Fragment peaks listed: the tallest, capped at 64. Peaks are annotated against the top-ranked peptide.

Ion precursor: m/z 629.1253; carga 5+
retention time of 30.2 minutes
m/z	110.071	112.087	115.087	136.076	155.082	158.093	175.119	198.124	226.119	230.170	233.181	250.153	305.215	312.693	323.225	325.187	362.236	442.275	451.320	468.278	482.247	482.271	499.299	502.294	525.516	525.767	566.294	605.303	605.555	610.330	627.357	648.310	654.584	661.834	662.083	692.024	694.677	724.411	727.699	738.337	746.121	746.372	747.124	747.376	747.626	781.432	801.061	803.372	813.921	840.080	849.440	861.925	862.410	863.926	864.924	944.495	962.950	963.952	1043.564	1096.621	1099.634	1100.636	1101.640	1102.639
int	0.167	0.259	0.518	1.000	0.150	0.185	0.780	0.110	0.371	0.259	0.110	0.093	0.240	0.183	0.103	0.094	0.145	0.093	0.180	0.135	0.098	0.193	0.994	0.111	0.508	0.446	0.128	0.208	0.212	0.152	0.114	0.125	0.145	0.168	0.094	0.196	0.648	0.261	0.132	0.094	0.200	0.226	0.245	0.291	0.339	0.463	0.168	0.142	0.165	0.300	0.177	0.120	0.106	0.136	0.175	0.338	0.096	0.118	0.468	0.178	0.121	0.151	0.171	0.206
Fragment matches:
175.119 → y1 +R
499.299 → y4 +PQV
250.153 → y4++
627.357 → y5 +Q
724.411 → y6 +P
781.432 → y7 +G
944.495 → y8 +Y
1043.564 → y9 +V
813.921 → y14++
849.440 → y15++ +A
692.024 → y18+++ +GYR
840.080 → y22+++
468.278 → b1 +(tmtpro)-Y
312.693 → b2++ +R
482.247 → b9+++
158.093 → y1-NH3
482.271 → y4-NH3
610.330 → y5-NH3
525.767 → b6-H2O++
155.082 → GP internal
198.124 → PQ-CO internal
226.119 → PQ internal
325.187 → PQV internal
112.087 → imm(R-NH3)
136.076 → imm(Y)
305.215 → intact tag
Putative peptide: (tmtpro)-YRPSMEGYRAPSRQDVYGPQPQVR (99%)
Mods: a TMTpro tag on the N-terminus
Formula: C131[13C]7H214N40[15N]2O40S
Theoretical neutral mass: 3140.5899 Da
Precursor error: +0.1 ppm
Cleavages seen: 12 of 23
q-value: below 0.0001
From protein: Catenin delta-1 (CTNND1, O60716)
Position in protein: 241-264
Protein's organism: Homo sapiens
Measured neutral mass: 3140.590 Da
Order taken from the database: P3-E6, G7-R9, P11-D15, P21-V23

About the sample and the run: Sample organism: Homo sapiens. Conditions of this sample: strain: LNCaP; material: nuclear lysate. Enzyme: trypsin. Spectra were recorded on Orbitrap Exploris 480 using HCD fragmentation.